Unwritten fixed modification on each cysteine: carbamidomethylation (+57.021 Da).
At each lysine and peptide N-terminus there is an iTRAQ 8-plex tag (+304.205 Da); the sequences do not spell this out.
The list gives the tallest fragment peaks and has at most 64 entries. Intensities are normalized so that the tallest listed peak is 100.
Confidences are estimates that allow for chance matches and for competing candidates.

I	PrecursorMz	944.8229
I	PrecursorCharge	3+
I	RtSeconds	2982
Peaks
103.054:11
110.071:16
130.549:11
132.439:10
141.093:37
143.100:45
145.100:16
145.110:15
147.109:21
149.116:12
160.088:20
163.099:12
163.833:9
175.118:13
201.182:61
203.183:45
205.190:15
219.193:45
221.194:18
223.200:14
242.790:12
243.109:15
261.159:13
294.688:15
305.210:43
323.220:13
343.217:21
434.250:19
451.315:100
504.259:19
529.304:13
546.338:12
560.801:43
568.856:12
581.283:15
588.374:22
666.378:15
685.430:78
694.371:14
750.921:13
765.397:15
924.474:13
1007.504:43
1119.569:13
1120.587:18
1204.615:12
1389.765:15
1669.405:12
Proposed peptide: EM[Oxidation]IAQNIFLDMTSDFAPHK
How sure: confident
Modifications: oxidation on M2; Monoisotopic mass: 2831.4447 Da; Precursor mass error: +0.7 ppm; Intensity explained: 39%; Bonds covered: 9 of 18; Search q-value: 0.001; Taxon: Microcystis aeruginosa; Stretches of unproven order: Q5-N6, F8-A16
Interpreted peaks: 110.071 = Imm-H | 294.688 = y(2)++ | 305.210 = whole tag | 343.217 = y(3)++ | 434.250 = b(1) | 451.315 = y(1) | 581.283 = b(2) | 588.374 = y(2) | 666.378 = a(3) | 685.430 = y(3) | 694.371 = b(3) | 765.397 = b(4) | 1007.504 = b(6) | 1120.587 = b(7)

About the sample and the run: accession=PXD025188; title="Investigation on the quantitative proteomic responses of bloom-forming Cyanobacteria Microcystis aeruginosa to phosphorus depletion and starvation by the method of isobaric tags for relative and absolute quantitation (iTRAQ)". The specimen is from Microcystis aeruginosa. Conditions of this sample: strain: FACHB-905; material: cells; medium: BG-11 with varied phosphorus; time: 7 days; mixed conditions: phosphorus 5.4 mg/L (2 replicates), 0.054 mg/L (3 replicates), 0 mg/L (3 replicates); fraction: SCX fraction 10. The peptides come from proteins digested with trypsin. Recorded with HCD fragmentation (instrument: Q Exactive HF).